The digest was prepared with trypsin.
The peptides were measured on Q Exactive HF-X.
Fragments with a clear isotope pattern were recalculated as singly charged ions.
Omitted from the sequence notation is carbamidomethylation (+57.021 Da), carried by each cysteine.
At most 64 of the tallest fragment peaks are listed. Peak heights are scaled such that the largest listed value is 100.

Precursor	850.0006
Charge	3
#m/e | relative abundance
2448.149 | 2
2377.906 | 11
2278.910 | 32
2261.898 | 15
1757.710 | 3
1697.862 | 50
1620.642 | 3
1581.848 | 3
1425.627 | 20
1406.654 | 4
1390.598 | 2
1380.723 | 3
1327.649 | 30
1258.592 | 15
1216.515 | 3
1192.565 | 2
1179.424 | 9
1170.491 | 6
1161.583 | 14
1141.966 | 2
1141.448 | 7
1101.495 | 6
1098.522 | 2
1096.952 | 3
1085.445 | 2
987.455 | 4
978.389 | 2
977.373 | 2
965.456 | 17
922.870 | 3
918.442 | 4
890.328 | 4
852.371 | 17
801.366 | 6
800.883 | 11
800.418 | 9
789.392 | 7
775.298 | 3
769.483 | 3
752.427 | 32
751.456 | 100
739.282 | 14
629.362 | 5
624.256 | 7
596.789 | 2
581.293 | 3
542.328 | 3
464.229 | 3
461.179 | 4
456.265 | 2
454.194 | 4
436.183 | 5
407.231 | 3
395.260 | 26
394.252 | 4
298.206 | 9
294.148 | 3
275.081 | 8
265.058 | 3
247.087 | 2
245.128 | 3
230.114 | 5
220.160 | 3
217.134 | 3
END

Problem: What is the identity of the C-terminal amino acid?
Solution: Lysine (K)

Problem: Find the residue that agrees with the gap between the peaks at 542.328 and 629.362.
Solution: The distance between the peaks is 87.034, which fits the residue mass of serine (S), 87.032.

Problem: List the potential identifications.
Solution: AVSGYQSHDDSSDNS(ph)ECSFPFK(+4) (prob. 98%)

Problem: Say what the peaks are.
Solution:
298.21,y2
395.26,y3
542.33,y4
629.36,y5
789.39,y6
918.44,y7
922.87,y16-H3PO4(2+)
987.46,y8-H3PO4
1085.45,y8
1096.95,y19-H3PO4(2+)
1101.50,y9-H3PO4
1216.52,y10-H3PO4
1390.60,y12-H3PO4
1620.64,y14-H3PO4
1757.71,y15-H3PO4
2377.91,y20

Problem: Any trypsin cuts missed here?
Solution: The peptide contains none.